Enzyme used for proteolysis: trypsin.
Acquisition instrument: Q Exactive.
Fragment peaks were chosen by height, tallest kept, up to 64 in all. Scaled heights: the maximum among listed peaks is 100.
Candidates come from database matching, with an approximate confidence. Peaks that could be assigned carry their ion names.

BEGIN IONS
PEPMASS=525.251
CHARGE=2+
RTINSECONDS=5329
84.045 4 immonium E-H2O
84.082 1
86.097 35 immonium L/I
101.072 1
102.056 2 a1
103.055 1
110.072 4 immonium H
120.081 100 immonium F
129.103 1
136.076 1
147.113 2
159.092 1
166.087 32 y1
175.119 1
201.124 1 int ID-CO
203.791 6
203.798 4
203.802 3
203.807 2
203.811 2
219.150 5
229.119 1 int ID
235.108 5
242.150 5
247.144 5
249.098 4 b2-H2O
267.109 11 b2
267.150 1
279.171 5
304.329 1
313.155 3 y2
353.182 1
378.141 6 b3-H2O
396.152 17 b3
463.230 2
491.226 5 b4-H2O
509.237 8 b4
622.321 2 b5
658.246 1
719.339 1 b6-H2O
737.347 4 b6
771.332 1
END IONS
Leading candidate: EHEIIDFF (confidence 0.99)
PTMs: none; Elemental formula: C50H68N10O15; Monoisotopic mass: 1048.4866 Da; Matched intensity: 80%; Bonds covered: 6 of 7; Measured neutral mass: 1048.487 Da; Residues whose order the peaks leave open: E1-H2